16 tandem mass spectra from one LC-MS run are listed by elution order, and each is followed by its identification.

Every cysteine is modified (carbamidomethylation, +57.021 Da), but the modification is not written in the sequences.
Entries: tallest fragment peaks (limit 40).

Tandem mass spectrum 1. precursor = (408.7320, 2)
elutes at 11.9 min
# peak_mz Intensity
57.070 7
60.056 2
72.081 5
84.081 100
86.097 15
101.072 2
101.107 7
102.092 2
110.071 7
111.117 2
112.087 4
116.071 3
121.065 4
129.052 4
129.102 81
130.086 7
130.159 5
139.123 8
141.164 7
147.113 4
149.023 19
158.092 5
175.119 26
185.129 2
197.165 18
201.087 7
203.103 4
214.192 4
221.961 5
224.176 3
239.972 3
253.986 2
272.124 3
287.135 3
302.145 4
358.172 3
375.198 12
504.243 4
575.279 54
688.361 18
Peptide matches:
* KIAEAER, probability 0.99
Precursor error: -0.8 ppm
Share of listed intensity explained: 54%
Cleavages seen: 5 of 6
Observed mass: 815.449 Da
Peak labels:
84.08 K-NH3 immonium
575.28 y5
175.12 y1
688.36 y6
86.10 L/I immonium
375.20 y3
101.11 a1
158.09 y1-NH3
504.24 y4
112.09 R-NH3 immonium
214.19 a2
358.17 y3-NH3
272.12 int AEA
224.18 b2-H2O
287.14 y2-NH3

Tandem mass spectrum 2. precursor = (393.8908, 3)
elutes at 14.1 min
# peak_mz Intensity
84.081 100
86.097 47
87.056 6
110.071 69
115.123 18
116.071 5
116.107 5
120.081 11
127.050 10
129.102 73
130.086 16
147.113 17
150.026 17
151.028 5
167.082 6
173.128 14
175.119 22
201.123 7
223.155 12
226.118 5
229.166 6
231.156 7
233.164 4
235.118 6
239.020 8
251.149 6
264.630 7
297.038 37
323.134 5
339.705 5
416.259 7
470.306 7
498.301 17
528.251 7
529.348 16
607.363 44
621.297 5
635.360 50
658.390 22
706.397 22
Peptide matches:
* LRVEHAVNNK, probability 0.90
Precursor error: -1.2 ppm
Share of listed intensity explained: 56%
Cleavages seen: 4 of 9
Observed mass: 1178.651 Da
Peak labels:
84.08 K-NH3 immonium
129.10 y1-H2O
110.07 H immonium
635.36 b5
86.10 L/I immonium
706.40 b6
147.11 y1
498.30 b4
130.09 y1-NH3
470.31 a4
87.06 N immonium

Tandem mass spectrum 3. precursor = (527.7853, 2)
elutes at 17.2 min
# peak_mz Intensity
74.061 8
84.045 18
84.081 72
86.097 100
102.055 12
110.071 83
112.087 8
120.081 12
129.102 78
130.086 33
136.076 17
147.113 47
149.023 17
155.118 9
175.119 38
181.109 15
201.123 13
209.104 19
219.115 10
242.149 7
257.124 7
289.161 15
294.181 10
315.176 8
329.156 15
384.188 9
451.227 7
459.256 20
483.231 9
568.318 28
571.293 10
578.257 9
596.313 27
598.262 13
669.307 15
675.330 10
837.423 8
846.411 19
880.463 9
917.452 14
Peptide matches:
* GRDPGIPSGAK, probability 0.99
Precursor error: -0.6 ppm
Share of listed intensity explained: 52%
Cleavages seen: 5 of 10
Observed mass: 1053.556 Da
Peak labels:
86.10 L/I immonium
129.10 y1-H2O
84.08 K-NH3 immonium
147.11 y1
130.09 y1-NH3
568.32 a6
596.31 b6
459.26 y5
329.16 b3
201.12 y2-NH3
483.23 b5
837.42 b9
112.09 R-NH3 immonium

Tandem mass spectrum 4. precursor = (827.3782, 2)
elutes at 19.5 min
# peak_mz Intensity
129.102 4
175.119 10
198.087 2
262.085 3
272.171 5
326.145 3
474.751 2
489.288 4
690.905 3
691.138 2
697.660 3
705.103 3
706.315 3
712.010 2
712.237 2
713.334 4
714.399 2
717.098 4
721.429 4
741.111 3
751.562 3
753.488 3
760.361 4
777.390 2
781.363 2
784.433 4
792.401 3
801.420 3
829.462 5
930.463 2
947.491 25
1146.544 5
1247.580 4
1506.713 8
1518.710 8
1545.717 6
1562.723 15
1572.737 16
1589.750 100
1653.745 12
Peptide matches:
* M(ox)NQTTDESLEASRR, probability 0.90
Precursor error: -0.3 ppm
Share of listed intensity explained: 27%
Cleavages seen: 5 of 13
Observed mass: 1652.742 Da
Peak labels:
947.49 y8
1653.75 parent
175.12 y1
1506.71 y13
1146.54 y10-NH3
489.29 y4
1247.58 y11-NH3
262.09 b2
801.42 y7-NH3
326.15 b3-CH4SO
198.09 b2-CH4SO
930.46 y8-NH3

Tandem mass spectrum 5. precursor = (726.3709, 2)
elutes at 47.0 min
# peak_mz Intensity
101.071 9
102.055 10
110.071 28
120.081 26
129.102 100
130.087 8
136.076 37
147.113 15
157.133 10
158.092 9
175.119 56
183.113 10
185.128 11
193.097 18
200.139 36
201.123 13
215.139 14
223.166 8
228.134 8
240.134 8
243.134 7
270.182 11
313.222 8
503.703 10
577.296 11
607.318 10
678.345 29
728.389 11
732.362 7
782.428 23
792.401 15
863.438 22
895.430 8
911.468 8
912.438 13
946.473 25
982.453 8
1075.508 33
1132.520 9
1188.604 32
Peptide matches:
* AKLEM(ox)ANAGVFER, probability 0.99
Precursor error: +2.3 ppm
Share of listed intensity explained: 41%
Cleavages seen: 6 of 12
Observed mass: 1450.727 Da
Peak labels:
175.12 y1
200.14 b2
1075.51 y10-CH4SO
1188.60 y11-CH4SO
120.08 F immonium
946.47 y9-CH4SO
863.44 y8
792.40 y7
102.06 E immonium
607.32 y5
183.11 b2-NH3
158.09 y1-NH3
228.13 int AGV
313.22 b3

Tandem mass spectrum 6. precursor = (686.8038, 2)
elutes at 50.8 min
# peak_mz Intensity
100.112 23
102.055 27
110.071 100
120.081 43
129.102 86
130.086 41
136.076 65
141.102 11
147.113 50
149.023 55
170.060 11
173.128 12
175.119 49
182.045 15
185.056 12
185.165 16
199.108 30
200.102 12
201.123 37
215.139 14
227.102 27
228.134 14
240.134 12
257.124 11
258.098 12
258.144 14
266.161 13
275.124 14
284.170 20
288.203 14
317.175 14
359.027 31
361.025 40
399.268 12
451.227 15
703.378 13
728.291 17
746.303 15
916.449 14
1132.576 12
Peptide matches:
* DDPENFEEIHK, probability 0.90
Precursor error: -0.9 ppm
Share of listed intensity explained: 39%
Cleavages seen: 3 of 10
Observed mass: 1371.593 Da
Peak labels:
110.07 H immonium
129.10 y1-H2O
147.11 y1
120.08 F immonium
130.09 y1-NH3
102.06 E immonium
284.17 y2
746.30 int PENFEE
916.45 y7
266.16 y2-H2O

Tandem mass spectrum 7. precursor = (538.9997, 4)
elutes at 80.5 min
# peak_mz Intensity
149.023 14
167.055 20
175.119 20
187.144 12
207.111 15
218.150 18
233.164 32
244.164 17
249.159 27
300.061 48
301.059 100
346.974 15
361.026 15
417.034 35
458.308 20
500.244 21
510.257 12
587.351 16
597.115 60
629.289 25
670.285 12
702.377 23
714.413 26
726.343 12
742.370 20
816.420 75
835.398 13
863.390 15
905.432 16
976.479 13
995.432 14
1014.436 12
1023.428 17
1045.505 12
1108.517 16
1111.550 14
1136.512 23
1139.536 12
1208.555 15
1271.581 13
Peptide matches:
* YILRDDEPHCLACYEAK, probability 0.90
Precursor error: -1.0 ppm
Share of listed intensity explained: 15%
Cleavages seen: 5 of 16
Observed mass: 2151.970 Da
Peak labels:
249.16 a2
218.15 y2
905.43 b7
1111.55 a9
995.43 b16-NH3 2+
1014.44 y8
510.26 y4
670.29 y5
1139.54 b9

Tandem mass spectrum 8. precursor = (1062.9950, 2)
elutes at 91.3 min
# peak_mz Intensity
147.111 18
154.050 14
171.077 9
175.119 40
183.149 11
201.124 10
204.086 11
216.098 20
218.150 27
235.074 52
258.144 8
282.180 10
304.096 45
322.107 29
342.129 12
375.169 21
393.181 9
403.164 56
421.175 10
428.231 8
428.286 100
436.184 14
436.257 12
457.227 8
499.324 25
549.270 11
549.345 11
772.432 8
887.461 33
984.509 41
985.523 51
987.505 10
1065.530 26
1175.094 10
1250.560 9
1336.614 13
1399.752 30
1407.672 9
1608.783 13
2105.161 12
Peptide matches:
* TNNNPDEIENPPQIICEK, probability 0.90
Precursor error: -1.8 ppm
Share of listed intensity explained: 17%
Cleavages seen: 6 of 17
Observed mass: 2123.975 Da
Peak labels:
984.51 y8
887.46 y7
216.10 b2
147.11 y1
436.18 y3
549.27 y4
258.14 y2-H2O

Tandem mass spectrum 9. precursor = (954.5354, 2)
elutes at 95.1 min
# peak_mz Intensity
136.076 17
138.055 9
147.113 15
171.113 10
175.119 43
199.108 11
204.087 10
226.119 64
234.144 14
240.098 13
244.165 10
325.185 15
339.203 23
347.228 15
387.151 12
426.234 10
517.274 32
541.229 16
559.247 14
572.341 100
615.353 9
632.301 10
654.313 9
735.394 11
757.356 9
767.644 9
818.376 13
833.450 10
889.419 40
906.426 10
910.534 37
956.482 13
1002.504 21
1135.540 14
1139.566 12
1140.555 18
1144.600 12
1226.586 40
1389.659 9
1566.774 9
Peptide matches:
* KIPTPQVSM(ox)PQIPQISK, probability 0.90
Precursor error: +0.6 ppm
Share of listed intensity explained: 31%
Cleavages seen: 6 of 16
Observed mass: 1907.056 Da
Peak labels:
572.34 y5
910.53 y8
339.20 int PQI
347.23 y3
325.19 int PQV
147.11 y1
234.14 y2
1144.60 y10
426.23 int TPQV

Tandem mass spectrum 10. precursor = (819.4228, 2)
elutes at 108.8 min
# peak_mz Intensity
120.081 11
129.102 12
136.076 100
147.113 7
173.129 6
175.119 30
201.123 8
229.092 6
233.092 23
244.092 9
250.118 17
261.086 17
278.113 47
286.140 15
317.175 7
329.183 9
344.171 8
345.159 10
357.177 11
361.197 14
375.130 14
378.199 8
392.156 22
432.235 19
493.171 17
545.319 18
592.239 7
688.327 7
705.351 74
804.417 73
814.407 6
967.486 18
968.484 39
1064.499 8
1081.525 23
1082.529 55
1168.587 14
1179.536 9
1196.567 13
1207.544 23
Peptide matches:
* IGDAIFETQTALSSGK, probability 0.90
Precursor error: +0.1 ppm
Share of listed intensity explained: 10%
Cleavages seen: 5 of 15
Observed mass: 1636.831 Da
Peak labels:
286.14 b3
1168.59 y11
129.10 y1-H2O
120.08 F immonium
357.18 b4
329.18 a4
378.20 y4
147.11 y1

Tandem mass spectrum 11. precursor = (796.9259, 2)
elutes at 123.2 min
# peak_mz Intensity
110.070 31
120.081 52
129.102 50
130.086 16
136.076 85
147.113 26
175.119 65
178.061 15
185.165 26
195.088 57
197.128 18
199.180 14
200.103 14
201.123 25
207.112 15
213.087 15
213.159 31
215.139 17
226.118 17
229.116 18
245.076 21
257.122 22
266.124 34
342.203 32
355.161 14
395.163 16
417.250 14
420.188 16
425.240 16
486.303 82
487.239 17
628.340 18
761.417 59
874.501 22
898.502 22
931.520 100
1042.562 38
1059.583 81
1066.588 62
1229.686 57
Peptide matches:
* AGAYGIQGLGSSLIER as its M+1 isotope, probability 0.90
Share of listed intensity explained: 43%
Cleavages seen: 9 of 15
Observed mass: 1591.837 Da (M+1 peak)
Peak labels:
931.52 y9
136.08 Y immonium
1059.58 y10
175.12 y1
761.42 y7
1229.69 y12
1042.56 y10-NH3
201.12 int SL
874.50 y8
420.19 b5
417.25 y3
200.10 b3

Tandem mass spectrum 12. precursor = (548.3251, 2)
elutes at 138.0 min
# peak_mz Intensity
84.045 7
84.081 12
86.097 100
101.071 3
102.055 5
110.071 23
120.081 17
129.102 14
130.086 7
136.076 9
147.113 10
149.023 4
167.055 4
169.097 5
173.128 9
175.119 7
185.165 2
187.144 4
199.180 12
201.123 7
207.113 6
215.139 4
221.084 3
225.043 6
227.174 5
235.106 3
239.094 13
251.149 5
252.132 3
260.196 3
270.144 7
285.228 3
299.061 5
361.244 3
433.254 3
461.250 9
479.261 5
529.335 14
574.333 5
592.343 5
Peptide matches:
* IILLFDAYK, probability 0.90
Precursor error: -1.8 ppm
Share of listed intensity explained: 52%
Cleavages seen: 2 of 8
Observed mass: 1094.636 Da
Peak labels:
86.10 L/I immonium
120.08 F immonium
129.10 y1-H2O
199.18 a2
84.08 K-NH3 immonium
147.11 y1
136.08 Y immonium
130.09 y1-NH3
207.11 int AY-CO
227.17 b2
235.11 int AY
Apparently also in the isolation window: EVLHLPSDIIPATLK (3+), giving y2 260.20, y3 361.24, b4 479.26, y5 529.34, b5 592.34

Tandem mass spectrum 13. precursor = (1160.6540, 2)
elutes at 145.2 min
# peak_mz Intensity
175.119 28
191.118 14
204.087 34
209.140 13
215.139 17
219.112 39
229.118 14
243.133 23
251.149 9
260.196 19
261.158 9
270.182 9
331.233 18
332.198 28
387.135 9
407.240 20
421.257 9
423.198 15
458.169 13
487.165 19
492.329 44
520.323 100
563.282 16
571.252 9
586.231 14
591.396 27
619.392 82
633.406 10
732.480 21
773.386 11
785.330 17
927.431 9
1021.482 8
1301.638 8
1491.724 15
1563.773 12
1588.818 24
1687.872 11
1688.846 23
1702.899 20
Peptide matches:
* VLGLHVLGPNAGEITQGYAVAIK, probability 0.90
Precursor error: -0.7 ppm
Share of listed intensity explained: 44%
Cleavages seen: 6 of 22
Observed mass: 2319.293 Da
Peak labels:
520.32 b5
619.39 b6
492.33 a5
591.40 a6
1588.82 y16
732.48 b7
407.24 int GLHV
260.20 y2
331.23 y3
270.18 b3
421.26 int LGLH

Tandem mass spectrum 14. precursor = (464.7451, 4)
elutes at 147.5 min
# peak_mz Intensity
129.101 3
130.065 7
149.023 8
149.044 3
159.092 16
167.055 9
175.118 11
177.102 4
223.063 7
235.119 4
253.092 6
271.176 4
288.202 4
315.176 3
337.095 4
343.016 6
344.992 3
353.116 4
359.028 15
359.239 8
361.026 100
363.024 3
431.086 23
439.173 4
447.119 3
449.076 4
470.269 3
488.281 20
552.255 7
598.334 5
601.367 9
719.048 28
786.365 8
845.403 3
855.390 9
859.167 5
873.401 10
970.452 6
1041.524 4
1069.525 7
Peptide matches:
* HDWLPHSPVWLEALR, probability 0.99
Precursor error: -0.9 ppm
Share of listed intensity explained: 35%
Cleavages seen: 12 of 14
Observed mass: 1854.951 Da
Peak labels:
488.28 y4
159.09 W immonium
175.12 y1
873.40 b7
855.39 b7-H2O
601.37 y5
786.37 b6
359.24 y3
552.26 b4
1069.53 b9
253.09 b2
970.45 b8
271.18 y2-NH3
288.20 y2
1041.52 a9
439.17 b3
470.27 y4-H2O
845.40 a7

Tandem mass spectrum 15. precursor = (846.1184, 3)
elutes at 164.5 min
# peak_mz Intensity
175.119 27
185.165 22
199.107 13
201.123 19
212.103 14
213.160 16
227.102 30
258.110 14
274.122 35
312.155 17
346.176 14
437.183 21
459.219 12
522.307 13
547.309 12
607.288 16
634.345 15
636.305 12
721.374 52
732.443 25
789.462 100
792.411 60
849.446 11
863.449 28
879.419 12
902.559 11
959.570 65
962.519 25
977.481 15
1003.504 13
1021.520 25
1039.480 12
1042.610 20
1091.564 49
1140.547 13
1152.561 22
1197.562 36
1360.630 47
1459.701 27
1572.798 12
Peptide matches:
* IVGWHQAGLEPELM(ox)GLGPIYAIR, probability 0.99
Precursor error: +1.0 ppm
Share of listed intensity explained: 54%
Cleavages seen: 12 of 22
Observed mass: 2535.333 Da
Peak labels:
789.46 y7
959.57 y9
792.41 b7
721.37 b6
1091.56 b10
227.10 int EP
175.12 y1
962.52 b9
732.44 y6
185.17 a2
1042.61 y10-CH4SO
213.16 b2
199.11 int EP-CO
522.31 y4
849.45 b8
902.56 y8

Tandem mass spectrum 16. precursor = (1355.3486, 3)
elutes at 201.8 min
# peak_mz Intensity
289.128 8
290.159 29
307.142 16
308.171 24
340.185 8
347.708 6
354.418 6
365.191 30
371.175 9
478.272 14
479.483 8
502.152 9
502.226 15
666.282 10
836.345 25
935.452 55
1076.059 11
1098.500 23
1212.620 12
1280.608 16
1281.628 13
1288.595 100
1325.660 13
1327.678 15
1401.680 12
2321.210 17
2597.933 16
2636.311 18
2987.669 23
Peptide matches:
* GIHGINEDVYLSLPCLVTSSGISHLIPLELGDDELCK, probability 0.90
Precursor error: -1.0 ppm
Share of listed intensity explained: 71%
Cleavages seen: 9 of 36
Observed mass: 4063.024 Da
Peak labels:
1288.60 y11
935.45 b9
365.19 b4
290.16 b3-H2O
836.35 y7
308.17 b3
1098.50 b10
2636.31 y24-NH3
307.14 y2
1280.61 b12-H2O
478.27 b5
1281.63 b12-NH3
1401.68 y12
371.18 int LPC
340.19 int PLE
289.13 y2-H2O

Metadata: The sample is from Schistosoma mansoni. Sample details: material: male posterior third (back end); time: adult, 45 days after mouse infection; sex: male. Proteins were digested with trypsin.